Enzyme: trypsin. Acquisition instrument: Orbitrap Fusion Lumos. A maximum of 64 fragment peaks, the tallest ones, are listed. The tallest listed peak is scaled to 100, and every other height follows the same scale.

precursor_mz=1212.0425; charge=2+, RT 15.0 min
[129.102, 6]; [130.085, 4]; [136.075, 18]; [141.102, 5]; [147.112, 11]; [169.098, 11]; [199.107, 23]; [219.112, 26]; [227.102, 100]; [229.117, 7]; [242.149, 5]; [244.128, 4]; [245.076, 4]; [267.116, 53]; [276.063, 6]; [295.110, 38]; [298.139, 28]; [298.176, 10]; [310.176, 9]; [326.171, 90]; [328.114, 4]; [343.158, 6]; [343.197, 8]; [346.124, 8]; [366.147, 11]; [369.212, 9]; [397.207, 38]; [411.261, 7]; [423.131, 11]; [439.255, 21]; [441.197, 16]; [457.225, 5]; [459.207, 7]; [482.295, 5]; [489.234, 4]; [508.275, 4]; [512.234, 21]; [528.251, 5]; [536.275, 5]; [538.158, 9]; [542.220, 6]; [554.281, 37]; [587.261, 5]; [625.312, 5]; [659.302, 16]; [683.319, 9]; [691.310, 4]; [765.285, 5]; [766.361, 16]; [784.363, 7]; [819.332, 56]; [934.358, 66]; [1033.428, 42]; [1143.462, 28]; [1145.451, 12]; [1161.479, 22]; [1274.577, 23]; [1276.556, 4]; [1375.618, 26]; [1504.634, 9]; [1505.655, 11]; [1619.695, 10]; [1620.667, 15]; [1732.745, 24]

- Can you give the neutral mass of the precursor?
  That works out to 2422.070 Da: (m/z − 1.00728) × 2.

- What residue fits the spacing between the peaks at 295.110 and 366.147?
  The two peaks differ by 71.037; this matches alanine (A), residue mass 71.037.

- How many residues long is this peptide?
  The peptide is 20 residues long.

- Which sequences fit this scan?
  YMAPEVLDETIQVDC[+57.0215]FDSYK
Assignment confidence: 99%

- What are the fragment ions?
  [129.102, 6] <y1-H2O>; [130.085, 4] <y1-NH3>; [136.075, 18] <imm. Y>; [141.102, 5] <int. AP-CO>; [147.112, 11] <y1>; [169.098, 11] <int. AP>; [199.107, 23] <int. PE-CO>; [219.112, 26] <none>; [227.102, 100] <int. PE>; [229.117, 7] <int. EV>; [242.149, 5] <int. IQ>; [244.128, 4] <none>; [245.076, 4] <int. DE>; [267.116, 53] <a2>; [276.063, 6] <int. DC[+57.0215]>; [295.110, 38] <b2>; [298.139, 28] <int. APE>; [298.176, 10] <none>; [310.176, 9] <y2>; [326.171, 90] <int. PEV>; [328.114, 4] <int. DET-H2O>; [343.158, 6] <int. QVD>; [343.197, 8] <int. TIQ>; [346.124, 8] <int. DET>; [366.147, 11] <b3>; [369.212, 9] <none>; [397.207, 38] <y3>; [411.261, 7] <none>; [423.131, 11] <int. DC[+57.0215]F>; [439.255, 21] <int. PEVL>; [441.197, 16] <none>; [457.225, 5] <int. EVLD>; [459.207, 7] <int. LDET>; [482.295, 5] <none>; [489.234, 4] <none>; [508.275, 4] <none>; [512.234, 21] <y4>; [528.251, 5] <none>; [536.275, 5] <none>; [538.158, 9] <int. DC[+57.0215]FD>; [542.220, 6] <none>; [554.281, 37] <int. PEVLD>; [587.261, 5] <none>; [625.312, 5] <none>; [659.302, 16] <y5>; [683.319, 9] <int. PEVLDE>; [691.310, 4] <b6>; [765.285, 5] <none>; [766.361, 16] <none>; [784.363, 7] <none>; [819.332, 56] <y6>; [934.358, 66] <y7>; [1033.428, 42] <y8>; [1143.462, 28] <none>; [1145.451, 12] <none>; [1161.479, 22] <y9>; [1274.577, 23] <y10>; [1276.556, 4] <none>; [1375.618, 26] <y11>; [1504.634, 9] <none>; [1505.655, 11] <none>; [1619.695, 10] <y13>; [1620.667, 15] <none>; [1732.745, 24] <none>

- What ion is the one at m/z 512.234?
  The m/z 512.234 peak is y4, meaning the last 4 residues (DSYK), charge 1+.

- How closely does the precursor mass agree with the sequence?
  The calculated m/z equals 1212.0427; accordingly, the error equals -0.2 ppm.